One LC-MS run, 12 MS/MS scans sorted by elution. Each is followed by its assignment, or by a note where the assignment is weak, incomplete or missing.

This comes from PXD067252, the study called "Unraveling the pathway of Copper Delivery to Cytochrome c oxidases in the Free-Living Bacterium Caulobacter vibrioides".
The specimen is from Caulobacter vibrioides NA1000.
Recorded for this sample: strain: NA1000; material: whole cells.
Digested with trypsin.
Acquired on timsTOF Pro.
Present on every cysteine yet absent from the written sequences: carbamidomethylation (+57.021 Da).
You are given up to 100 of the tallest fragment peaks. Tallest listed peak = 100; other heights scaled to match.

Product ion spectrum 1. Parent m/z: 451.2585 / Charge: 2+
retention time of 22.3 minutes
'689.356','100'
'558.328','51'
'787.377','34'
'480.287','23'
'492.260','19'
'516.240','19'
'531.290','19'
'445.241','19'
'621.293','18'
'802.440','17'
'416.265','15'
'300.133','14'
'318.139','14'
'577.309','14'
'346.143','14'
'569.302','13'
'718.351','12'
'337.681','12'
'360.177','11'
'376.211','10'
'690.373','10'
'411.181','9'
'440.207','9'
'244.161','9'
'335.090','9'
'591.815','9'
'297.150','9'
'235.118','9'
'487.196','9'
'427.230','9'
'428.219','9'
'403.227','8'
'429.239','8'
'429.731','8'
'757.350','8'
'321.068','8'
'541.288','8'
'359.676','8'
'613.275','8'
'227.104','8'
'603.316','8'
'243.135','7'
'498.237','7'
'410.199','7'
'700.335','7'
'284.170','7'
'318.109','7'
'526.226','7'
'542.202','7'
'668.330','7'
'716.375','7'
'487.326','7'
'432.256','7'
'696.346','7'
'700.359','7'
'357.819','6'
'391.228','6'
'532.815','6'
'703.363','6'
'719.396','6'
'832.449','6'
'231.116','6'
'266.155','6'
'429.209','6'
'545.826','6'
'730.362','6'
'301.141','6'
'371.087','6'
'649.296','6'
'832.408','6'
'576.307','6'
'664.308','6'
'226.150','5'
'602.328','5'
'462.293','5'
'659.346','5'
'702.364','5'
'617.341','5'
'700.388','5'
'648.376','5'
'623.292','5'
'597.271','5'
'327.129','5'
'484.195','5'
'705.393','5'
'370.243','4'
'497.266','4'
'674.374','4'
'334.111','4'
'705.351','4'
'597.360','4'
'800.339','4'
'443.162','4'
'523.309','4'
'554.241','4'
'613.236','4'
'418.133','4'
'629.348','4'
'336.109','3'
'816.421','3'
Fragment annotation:
403.227 y3 +LDR
531.290 y4 +Q
602.328 y5 +A
689.356 y6 +S
802.440 y7 +I
Proposed peptides:
- VISAQLDR | 0.98
Modified residues: none
Explained intensity: 16%
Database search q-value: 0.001

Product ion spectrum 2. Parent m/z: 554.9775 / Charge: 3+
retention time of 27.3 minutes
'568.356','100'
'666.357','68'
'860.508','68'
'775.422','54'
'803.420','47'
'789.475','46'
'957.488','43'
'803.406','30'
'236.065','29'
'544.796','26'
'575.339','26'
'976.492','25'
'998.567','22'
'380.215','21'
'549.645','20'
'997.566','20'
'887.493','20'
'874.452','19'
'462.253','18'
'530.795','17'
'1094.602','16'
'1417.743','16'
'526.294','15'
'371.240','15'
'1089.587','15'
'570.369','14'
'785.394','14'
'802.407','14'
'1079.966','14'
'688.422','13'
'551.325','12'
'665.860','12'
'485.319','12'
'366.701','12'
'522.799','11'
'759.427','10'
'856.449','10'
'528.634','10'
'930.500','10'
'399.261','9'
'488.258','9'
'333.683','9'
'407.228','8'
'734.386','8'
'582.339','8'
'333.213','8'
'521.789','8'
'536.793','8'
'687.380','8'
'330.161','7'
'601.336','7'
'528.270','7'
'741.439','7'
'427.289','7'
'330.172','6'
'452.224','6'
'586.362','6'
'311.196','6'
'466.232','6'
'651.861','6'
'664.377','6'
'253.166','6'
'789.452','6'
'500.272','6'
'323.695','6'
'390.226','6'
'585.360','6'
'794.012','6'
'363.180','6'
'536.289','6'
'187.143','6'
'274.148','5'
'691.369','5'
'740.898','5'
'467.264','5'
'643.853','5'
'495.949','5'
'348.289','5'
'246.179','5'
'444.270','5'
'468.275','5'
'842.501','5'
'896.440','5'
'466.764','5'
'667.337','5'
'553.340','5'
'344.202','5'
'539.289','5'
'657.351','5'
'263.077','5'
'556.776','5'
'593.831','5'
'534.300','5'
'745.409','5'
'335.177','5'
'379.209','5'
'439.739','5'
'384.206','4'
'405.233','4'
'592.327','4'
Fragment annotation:
789.452 y7
860.508 y8 +A
775.422 y14²⁺
528.270 b5
803.420 b7 +FK
874.452 b8 +A
665.860 b13²⁺
842.501 y8-H2O
666.357 y12-H2O²⁺
856.449 b8-H2O
657.351 b13-NH3²⁺
Proposed peptides:
- LAEDVFKAAKVASWK | 0.75
- other | 0.25

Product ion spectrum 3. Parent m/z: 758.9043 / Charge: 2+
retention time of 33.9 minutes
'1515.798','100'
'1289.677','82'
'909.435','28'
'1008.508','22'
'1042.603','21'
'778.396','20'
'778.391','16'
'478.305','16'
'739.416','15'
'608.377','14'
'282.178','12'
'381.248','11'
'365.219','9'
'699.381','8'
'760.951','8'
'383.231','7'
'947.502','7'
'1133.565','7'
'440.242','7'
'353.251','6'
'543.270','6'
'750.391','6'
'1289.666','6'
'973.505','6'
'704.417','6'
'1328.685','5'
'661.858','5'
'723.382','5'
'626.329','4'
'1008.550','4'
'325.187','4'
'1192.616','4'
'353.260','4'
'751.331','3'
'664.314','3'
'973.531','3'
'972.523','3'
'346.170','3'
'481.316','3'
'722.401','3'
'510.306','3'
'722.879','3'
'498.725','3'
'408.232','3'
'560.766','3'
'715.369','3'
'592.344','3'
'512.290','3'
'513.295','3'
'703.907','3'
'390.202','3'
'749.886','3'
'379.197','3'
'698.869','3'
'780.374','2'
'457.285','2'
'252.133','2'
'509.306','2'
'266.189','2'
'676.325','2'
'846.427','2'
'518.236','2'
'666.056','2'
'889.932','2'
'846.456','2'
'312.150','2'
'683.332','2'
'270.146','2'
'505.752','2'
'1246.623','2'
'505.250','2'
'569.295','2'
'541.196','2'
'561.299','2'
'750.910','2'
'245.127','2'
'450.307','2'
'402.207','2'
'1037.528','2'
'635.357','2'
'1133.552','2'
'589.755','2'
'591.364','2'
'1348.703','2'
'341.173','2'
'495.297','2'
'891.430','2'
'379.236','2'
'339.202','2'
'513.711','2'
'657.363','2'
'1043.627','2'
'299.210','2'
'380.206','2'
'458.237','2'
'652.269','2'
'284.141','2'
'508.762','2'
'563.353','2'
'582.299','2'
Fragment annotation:
341.173 y7²⁺
778.396 y8 +P
909.435 y9 +M
1008.508 y10 +V
561.299 y11²⁺ +I
1192.616 y12 +A
1289.677 y13 +P
325.187 b3 +NLP
509.306 b5 +AI
608.377 b6 +V
739.416 b7 +M
973.531 b9 +PH
664.314 y7-NH3
891.430 y9-H2O
379.197 b4-NH3
722.401 b7-NH3
481.316 a5
750.391 parent-NH3²⁺
282.178 LPA internal
381.248 PAIV internal
512.290 PAIVM internal
Proposed peptides:
- NLPAIVMPHGGPSAR | 0.99
Modified residues: none
Explained intensity: 38%
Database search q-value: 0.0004

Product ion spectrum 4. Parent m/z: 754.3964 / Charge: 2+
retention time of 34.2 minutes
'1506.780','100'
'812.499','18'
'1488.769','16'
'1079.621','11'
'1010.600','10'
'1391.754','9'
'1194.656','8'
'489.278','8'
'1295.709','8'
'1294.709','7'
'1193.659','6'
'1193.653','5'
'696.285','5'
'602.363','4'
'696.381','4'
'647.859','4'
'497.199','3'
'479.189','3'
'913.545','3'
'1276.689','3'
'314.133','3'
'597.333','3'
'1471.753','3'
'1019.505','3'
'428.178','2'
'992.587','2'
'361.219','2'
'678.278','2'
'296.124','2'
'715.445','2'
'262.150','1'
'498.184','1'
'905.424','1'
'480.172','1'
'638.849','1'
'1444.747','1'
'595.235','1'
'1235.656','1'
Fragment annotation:
489.278 y5
602.363 y6 +L
1019.505 b11
Proposed peptides:
- AEAAGPSQPPLTARAA | 0.60
- other | 0.40

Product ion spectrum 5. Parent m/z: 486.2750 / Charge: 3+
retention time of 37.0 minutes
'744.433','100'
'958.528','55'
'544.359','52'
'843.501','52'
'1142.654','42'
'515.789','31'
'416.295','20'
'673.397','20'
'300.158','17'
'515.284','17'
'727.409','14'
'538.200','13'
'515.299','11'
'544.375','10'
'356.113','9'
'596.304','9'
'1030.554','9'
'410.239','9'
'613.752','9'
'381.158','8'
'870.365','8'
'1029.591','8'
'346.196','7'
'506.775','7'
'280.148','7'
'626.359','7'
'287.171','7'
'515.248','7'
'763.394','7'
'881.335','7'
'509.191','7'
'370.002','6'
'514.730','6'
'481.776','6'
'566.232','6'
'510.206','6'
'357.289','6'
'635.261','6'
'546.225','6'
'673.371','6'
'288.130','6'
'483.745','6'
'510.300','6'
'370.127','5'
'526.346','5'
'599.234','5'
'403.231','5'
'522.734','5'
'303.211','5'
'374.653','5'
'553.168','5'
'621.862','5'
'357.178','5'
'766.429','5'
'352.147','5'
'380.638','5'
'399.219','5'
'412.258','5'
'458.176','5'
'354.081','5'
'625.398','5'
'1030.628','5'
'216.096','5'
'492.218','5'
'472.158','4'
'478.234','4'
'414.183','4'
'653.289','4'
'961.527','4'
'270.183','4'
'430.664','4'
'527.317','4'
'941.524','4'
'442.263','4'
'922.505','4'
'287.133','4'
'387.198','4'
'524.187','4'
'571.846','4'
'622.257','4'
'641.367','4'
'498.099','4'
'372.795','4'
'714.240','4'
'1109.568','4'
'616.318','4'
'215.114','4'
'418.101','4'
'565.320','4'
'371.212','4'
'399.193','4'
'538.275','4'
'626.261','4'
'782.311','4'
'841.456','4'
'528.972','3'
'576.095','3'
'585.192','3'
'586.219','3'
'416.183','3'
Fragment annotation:
303.211 y2 +KR
416.295 y3 +L
544.359 y4 +Q
673.397 y5 +E
744.433 y6 +A
843.501 y7 +V
958.528 y8 +D
515.284 y9²⁺ +A
1142.654 y10 +L
216.096 b3 +SAG
526.346 y4-H2O
727.409 y6-NH3
941.524 y8-NH3
506.775 y9-NH3²⁺
641.367 y12-NH3²⁺
410.239 b5-H2O
596.304 b7-H2O
270.183 GVL internal
357.178 ADVA internal
Proposed peptides:
- SAGVLADVAEQLKR | 0.99
Modified residues: none
Explained intensity: 48%
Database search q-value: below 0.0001

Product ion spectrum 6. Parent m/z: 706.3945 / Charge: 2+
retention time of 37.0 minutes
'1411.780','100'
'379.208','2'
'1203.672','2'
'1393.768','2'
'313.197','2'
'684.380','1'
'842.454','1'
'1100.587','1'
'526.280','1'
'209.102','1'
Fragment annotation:
1203.672 y11
209.102 b2 +HA
379.208 b4 +GI
526.280 b5 +F
1411.780 parent
Proposed peptides:
- HAGIFNVVGQTLR | 0.90
Modified residues: none
Explained intensity: 94%
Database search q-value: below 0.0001

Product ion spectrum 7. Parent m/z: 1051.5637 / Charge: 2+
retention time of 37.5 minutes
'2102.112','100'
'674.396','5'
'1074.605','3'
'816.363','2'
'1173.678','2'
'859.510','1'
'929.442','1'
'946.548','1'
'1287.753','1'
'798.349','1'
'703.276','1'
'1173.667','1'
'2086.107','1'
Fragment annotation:
674.396 y6
859.510 y8 +GK
946.548 y9 +S
1074.605 y10 +Q
1173.678 y11 +V
703.276 b6
816.363 b7 +L
929.442 b8 +L
798.349 b7-H2O
2102.112 parent
Proposed peptides:
- LEDDETLLVQSGKPVGVFR | 0.90
Modified residues: none
Explained intensity: 97%
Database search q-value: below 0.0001

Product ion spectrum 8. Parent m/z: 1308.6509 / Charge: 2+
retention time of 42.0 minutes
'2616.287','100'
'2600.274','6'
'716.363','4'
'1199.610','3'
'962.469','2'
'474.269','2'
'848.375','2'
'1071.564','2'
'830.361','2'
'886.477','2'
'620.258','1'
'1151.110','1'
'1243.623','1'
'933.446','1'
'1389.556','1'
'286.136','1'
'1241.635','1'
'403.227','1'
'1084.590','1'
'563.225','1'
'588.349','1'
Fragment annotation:
403.227 y3 +DLR
474.269 y4 +A
716.363 y6 +QN
1071.564 y10
1199.610 y11 +Q
563.225 b5
620.258 b6 +G
848.375 b8 +LD
830.361 b8-H2O
2616.287 parent
Proposed peptides:
- SACMIGLDLSGAQLQGANLQNADLR | 0.90
Modified residues: only the fixed ones
Explained intensity: 86%
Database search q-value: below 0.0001

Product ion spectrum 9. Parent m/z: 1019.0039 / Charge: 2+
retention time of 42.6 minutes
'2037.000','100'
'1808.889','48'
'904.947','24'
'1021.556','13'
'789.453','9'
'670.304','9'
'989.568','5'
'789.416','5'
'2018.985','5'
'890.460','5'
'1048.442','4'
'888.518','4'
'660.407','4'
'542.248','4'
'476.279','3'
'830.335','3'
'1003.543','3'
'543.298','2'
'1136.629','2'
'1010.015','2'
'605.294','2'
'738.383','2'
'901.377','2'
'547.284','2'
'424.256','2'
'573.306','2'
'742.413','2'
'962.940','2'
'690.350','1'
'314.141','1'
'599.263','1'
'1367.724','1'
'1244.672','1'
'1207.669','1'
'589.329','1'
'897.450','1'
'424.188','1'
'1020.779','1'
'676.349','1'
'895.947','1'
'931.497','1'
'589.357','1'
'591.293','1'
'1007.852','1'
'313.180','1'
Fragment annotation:
476.279 y4
589.357 y5 +L
660.407 y6 +A
789.453 y7 +E
888.518 y8 +V
989.568 y9 +T
1136.629 y10 +F
1207.669 y11 +A
1367.724 y12 +C
1808.889 y17
904.947 y17²⁺
542.248 b5
599.263 b6 +G
670.304 b7 +A
830.335 b8 +C
901.377 b9 +A
1048.442 b10 +F
895.947 y17-H2O²⁺
1010.015 parent-H2O²⁺
2037.000 parent
Proposed peptides:
- LDPSEGACAFTVEALTVTR | 0.99
Modified residues: only the fixed ones
Explained intensity: 80%
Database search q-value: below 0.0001

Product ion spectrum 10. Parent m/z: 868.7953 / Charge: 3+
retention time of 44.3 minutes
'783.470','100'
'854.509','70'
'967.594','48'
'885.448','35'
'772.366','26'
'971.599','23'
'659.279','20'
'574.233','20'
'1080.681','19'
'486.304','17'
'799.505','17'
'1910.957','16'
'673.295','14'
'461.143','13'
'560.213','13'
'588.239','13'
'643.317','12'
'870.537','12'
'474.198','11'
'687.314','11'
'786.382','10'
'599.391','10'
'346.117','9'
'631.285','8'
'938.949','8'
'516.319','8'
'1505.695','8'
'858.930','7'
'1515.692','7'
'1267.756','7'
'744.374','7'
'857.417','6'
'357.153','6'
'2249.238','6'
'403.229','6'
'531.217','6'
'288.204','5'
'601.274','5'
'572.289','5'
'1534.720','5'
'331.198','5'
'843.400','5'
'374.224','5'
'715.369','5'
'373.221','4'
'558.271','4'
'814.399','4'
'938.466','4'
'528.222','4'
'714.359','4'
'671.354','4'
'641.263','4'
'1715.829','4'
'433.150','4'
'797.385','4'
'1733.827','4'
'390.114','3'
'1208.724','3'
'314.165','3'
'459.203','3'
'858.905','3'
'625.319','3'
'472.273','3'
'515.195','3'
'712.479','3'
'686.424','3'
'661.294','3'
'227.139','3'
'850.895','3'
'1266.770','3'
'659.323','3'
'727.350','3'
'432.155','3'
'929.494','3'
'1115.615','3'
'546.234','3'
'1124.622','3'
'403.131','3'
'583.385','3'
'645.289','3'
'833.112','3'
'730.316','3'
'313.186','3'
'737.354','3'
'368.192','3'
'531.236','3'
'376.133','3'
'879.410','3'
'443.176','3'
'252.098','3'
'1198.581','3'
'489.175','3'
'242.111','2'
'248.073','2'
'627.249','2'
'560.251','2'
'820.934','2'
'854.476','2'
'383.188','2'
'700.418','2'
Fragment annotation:
373.221 y3 +TPR
486.304 y4 +I
599.391 y5 +I
712.479 y6 +L
799.505 y7 +S
870.537 y8 +A
971.599 y9 +T
1124.622 y20²⁺
357.153 b4
601.274 b6 +PF
714.359 b7 +L
1534.720 b14
1115.615 y20-H2O²⁺
Proposed peptides:
- NAGNPFLKPEESYSVTASLIITPR | 0.90
Modified residues: none
Explained intensity: 13%
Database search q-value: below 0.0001

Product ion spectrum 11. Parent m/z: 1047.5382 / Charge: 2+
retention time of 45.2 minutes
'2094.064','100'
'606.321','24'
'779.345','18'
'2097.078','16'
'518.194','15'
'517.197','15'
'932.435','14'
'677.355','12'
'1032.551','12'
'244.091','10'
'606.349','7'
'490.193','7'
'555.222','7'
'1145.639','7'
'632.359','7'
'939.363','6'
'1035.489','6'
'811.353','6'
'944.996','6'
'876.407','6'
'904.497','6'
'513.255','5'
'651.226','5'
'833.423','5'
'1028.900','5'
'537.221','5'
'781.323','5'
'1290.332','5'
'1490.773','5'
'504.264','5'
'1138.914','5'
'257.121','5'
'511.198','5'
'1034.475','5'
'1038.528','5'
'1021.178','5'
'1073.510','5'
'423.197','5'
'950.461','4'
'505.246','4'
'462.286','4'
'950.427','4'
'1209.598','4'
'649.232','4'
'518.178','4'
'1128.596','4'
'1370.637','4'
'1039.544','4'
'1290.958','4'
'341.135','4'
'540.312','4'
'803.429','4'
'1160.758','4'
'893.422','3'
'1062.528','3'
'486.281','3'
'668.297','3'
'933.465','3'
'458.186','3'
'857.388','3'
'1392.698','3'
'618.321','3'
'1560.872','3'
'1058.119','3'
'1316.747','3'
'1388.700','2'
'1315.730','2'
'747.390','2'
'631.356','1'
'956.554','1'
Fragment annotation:
606.321 y6
677.355 y7 +A
904.497 y10 +GAV
1032.551 y11 +Q
1145.639 y12 +L
1315.730 y14 +LG
779.345 b7
1062.528 b10 +LGL
1128.596 y12-NH3
517.197 b5-H2O
518.194 b5-NH3
649.232 b6-NH3
932.435 b9-NH3
1038.528 parent-H2O²⁺
2094.064 parent
244.091 GGE internal
Proposed peptides:
- QYGGEMILGLQGAVAPFTGGK | 0.90
Modified residues: none
Explained intensity: 50%
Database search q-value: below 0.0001

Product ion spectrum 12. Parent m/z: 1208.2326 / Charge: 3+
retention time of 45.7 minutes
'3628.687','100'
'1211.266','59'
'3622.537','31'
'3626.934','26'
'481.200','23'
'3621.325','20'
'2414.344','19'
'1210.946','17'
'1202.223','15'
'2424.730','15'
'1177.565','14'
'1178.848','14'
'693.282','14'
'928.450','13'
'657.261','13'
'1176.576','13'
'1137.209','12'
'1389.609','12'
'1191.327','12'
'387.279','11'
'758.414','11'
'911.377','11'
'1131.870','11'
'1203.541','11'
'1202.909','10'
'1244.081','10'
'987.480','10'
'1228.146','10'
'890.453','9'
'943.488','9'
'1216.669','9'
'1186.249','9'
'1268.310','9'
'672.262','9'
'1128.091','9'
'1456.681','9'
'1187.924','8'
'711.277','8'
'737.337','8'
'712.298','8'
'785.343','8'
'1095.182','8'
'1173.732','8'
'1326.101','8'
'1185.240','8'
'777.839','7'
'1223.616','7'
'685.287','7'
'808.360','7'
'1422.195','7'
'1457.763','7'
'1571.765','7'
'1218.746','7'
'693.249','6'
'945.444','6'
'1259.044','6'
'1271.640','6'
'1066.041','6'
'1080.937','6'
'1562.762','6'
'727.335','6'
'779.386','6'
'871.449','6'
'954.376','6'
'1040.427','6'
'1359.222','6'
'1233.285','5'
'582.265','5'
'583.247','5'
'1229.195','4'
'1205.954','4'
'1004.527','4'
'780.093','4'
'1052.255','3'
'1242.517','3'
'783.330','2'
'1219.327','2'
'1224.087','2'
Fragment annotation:
387.279 y3 +LVR
928.450 y16²⁺
1456.681 y26²⁺
1571.765 y28²⁺ +TE
481.200 b4
911.377 b8
1040.427 b9 +E
1389.609 b25²⁺
1562.762 y28-H2O²⁺
693.282 b6-H2O
783.330 b14-H2O²⁺
1202.223 parent-H2O³⁺
Proposed peptides:
- VDEHTEAEEEAETLALLADPSHMQMSELELVR | 0.60
- other | 0.40